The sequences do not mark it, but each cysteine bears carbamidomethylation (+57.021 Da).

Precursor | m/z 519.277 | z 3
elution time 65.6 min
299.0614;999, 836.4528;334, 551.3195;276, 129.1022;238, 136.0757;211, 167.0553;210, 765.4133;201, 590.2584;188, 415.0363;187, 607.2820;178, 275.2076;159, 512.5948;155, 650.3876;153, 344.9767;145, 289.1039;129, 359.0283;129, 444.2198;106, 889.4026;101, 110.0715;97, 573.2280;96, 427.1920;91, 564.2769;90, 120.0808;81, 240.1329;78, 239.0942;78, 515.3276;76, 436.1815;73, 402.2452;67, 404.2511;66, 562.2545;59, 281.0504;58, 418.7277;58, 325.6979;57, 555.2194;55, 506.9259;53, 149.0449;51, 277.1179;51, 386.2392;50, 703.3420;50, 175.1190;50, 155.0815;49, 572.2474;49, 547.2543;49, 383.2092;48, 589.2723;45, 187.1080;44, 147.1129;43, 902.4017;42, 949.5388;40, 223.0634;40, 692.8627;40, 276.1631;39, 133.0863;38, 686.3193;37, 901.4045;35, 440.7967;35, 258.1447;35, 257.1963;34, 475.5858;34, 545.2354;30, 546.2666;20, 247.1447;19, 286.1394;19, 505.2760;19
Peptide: (carb)-KGTNYLADVFEKK, almost certain
Mods: carbamylation on the N-terminus; Chemical formula: C70H110N18O22; Share of listed intensity explained: 49%; Protein match: Protein S100-A7 (S100A7, P31151); Position in protein: 50-62; Order not fixed by the main ion series: G2-N4
Fragment matches: 120.0808 [immonium F], 129.1022 [y1-H2O], 136.0757 [immonium Y], 147.1129 [y1], 240.1329 [internal EK-H2O], 247.1447 [internal VF], 257.1963 [y2-H2O], 258.1447 [internal EK], 275.2076 [y2], 276.1631 [y4^2], 277.1179 [internal FE], 286.1394 [internal ADV], 325.6979 [y5^2], 383.2092 [y6^2], 386.2392 [y3-H2O], 404.2511 [y3], 418.7277 [y7^2], 427.1920 [b4-NH3], 436.1815 [internal GTNY], 444.2198 [b4], 551.3195 [y4], 589.2723 [b5-H2O], 590.2584 [b5-NH3], 607.2820 [b5], 650.3876 [y5], 692.8627 [y12^2], 703.3420 [b6-NH3], 765.4133 [y6], 836.4528 [y7], 889.4026 [b8-NH3], 949.5388 [y8]

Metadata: The sample originates from Homo sapiens. Proteolysis was carried out with trypsin. The technique used to fragment the peptides was HCD.